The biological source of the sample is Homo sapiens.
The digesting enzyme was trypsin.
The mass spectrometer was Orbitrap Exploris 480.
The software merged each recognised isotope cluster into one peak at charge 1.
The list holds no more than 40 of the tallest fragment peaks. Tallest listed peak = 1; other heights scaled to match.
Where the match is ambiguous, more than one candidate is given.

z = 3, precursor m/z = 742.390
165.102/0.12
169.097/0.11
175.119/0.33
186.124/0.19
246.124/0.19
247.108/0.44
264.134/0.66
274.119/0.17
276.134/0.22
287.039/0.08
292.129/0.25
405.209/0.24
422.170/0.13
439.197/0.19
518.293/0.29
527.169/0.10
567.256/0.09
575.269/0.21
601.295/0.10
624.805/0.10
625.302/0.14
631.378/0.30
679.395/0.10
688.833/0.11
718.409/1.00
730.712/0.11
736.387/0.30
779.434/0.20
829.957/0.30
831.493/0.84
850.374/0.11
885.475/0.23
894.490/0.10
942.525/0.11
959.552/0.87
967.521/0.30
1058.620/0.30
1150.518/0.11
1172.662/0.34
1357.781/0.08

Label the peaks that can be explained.
y(1) (175.119); a(2) (264.134); b(2)-H2O (274.119); internal FQ (276.134); b(2) (292.129); y(3) (405.209); b(3)-NH3 (422.170); b(3) (439.197); y(4) (518.293); b(4) (567.256); b(9)-H2O++ (575.269); b(10)-H2O++ (624.805); b(10)-NH3++ (625.302); y(5) (631.378); y(11)++ (679.395); b(11)-H2O++ (688.833); y(6) (718.409); precursor-H2O+++ (736.387); y(13)++ (779.434); y(14)++ (829.957); y(7) (831.493); b(7)-H2O (850.374); y(15)-NH3++ (885.475); y(8)-NH3 (942.525); y(8) (959.552); y(16)++ (967.521); y(9) (1058.620); b(9)-NH3 (1150.518); y(10) (1172.662); y(11) (1357.781)

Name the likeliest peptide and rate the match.
1. QYFQTAEK(cam)NVQLSLLTER (90%)